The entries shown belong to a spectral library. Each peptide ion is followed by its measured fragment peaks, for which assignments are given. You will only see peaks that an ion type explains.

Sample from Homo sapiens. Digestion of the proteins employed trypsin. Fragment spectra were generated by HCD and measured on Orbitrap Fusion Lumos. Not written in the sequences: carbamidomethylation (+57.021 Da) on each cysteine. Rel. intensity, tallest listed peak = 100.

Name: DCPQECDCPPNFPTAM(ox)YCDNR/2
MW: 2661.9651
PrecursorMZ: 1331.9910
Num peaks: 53
133.04 4 Imm-C(cam)
175.12 8 y1
198.12 6 internal-PQ-CO
212.10 6 internal-PN
226.12 46 internal-PQ
248.07 3 a2
258.11 5 internal-QE
272.14 7 y2-NH3
276.06 23 b2
289.16 48 y2
309.16 12 internal-PPN
355.16 53 internal-PQE
386.15 6 internal-CPQ
404.19 9 y3
436.10 6 internal-CDC
456.22 16 internal-PPNF
501.18 10 b4
515.19 21 internal-CPQE
564.22 16 y4
612.21 11 b5-H2O
613.19 10 b5-NH3
630.22 57 b5
654.32 3 internal-PPNFPT
727.28 28 y5
762.25 10 a6
767.84 18 y13-CH4SO²⁺
772.24 6 b6-H2O
773.22 6 b6-NH3
790.25 20 b6
799.84 22 y13²⁺
810.32 17 y6-CH4SO
874.32 15 y6
881.36 14 y7-CH4SO
905.28 7 b7
945.35 13 y7
982.41 6 y8-CH4SO
1046.41 6 y8
1065.31 6 b8
1079.46 100 y9-CH4SO
1125.44 4 y9-H2O
1143.46 77 y9
1226.53 30 y10-CH4SO
1290.53 20 y10
1340.57 4 y11-CH4SO
1341.57 4 y11-CH4SO isotope
1437.62 20 y12-CH4SO
1501.62 14 y12
1534.67 63 y13-CH4SO
1581.65 6 y13-NH3
1598.67 31 y13
1694.71 10 y14-CH4SO
1758.70 4 y14
1809.74 4 y15-CH4SO
Assignment confidence: high, 99%

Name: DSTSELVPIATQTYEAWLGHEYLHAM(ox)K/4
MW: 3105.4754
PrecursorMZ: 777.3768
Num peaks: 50
110.07 27 Imm-H
129.10 28 y1-H2O
136.08 49 Imm-Y
147.11 34 y1
159.09 39 Imm-W
175.07 39 a2
203.07 38 b2
282.18 65 internal-PIA
286.10 71 b3-H2O
294.15 44 y2
312.16 39 internal-SEL-H2O
330.17 95 internal-SEL
365.19 47 y3
373.14 38 b4-H2O
383.23 26 internal-PIAT
431.21 30 internal-TSEL
502.18 51 b5-H2O
502.25 53 y4
520.19 38 b5
615.26 34 b6-H2O
633.27 81 b6
700.84 36 y11²⁺
714.33 34 b7-H2O
732.34 50 b7
736.36 35 y12²⁺
792.39 83 y20³⁺
800.88 44 y13²⁺
850.42 25 y14-CH4SO²⁺
882.42 67 y14²⁺
900.94 32 y15-CH4SO²⁺
907.44 31 y7
932.94 92 y15²⁺
988.46 51 y16-NH3²⁺
996.97 32 y16²⁺
1015.50 29 y17-CH4SO²⁺
1037.52 57 y9-CH4SO
1044.49 34 y8
1047.50 57 y17²⁺
1051.01 45 y18-CH4SO²⁺
1074.01 36 y18-H2O²⁺
1074.51 67 y18-NH3²⁺
1083.01 96 y18²⁺
1101.52 100 y9
1139.55 32 y19²⁺
1150.60 24 y10-CH4SO
1156.08 25 y20-CH4SO²⁺
1179.08 30 y20-H2O²⁺
1188.08 57 y20²⁺
1214.60 44 y10
1400.68 26 y11
Assignment confidence: high, 99%

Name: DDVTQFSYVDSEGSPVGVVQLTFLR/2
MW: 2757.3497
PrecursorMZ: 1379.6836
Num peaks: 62
120.08 2 Imm-F
136.08 6 Imm-Y
175.12 17 y1
183.11 3 internal-VT-H2O
201.12 4 internal-VT
212.10 4 internal-TQ-H2O
230.11 21 internal-TQ
231.06 10 b2
248.14 2 internal-QF-CO
251.10 2 internal-SY
271.18 3 y2-NH3
276.13 6 internal-QF
288.20 10 y2
302.13 5 a3
311.17 3 internal-VTQ-H2O
329.18 4 internal-VTQ
330.13 24 b3
345.16 4 internal-QFS-H2O
363.17 4 internal-QFS
377.18 7 internal-TQF
380.16 5 internal-FSY-H2O
398.17 3 internal-FSY
413.17 24 b4-H2O
431.18 19 b4
435.27 18 y3
452.29 2 internal-PVGVV
464.21 2 internal-TQFS
465.20 3 internal-SYVD
536.32 29 y4
541.23 14 b5-H2O
559.24 11 b5
580.35 3 internal-PVGVVQ
649.40 19 y5
678.31 4 a6
688.29 8 b6-H2O
689.28 6 b6-NH3
706.31 19 b6
759.45 3 y6-H2O
760.44 4 y6-NH3
775.33 10 b7-H2O
777.46 37 y6
793.34 8 b7
876.53 47 y7
938.39 14 b8-H2O
956.40 6 b8
975.60 8 y8
1032.62 52 y9
1037.46 4 b9-H2O
1055.47 5 b9
1131.69 4 y10
1211.72 4 y11-NH3
1228.74 100 y11
1315.78 19 y12
1355.78 3 y13-NH3
1372.80 58 y13
1501.84 14 y14
1588.87 28 y15
1685.89 3 y16-H2O
1686.89 4 y16-H2O isotope
1703.90 38 y16
1802.97 19 y17
1966.03 7 y18
Assignment confidence: high, 99%

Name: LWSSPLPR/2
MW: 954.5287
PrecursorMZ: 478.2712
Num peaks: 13
159.09 18 Imm-W
175.12 7 y1
254.16 2 y2-H2O
255.15 4 y2-NH3
272.13 1 internal-SSP
272.17 100 y2
300.17 3 b2
387.20 1 b3
458.20 11 internal-WSSP
543.29 9 a5
571.29 2 b5
684.37 1 b6
842.45 7 y7
Assignment confidence: high, 98%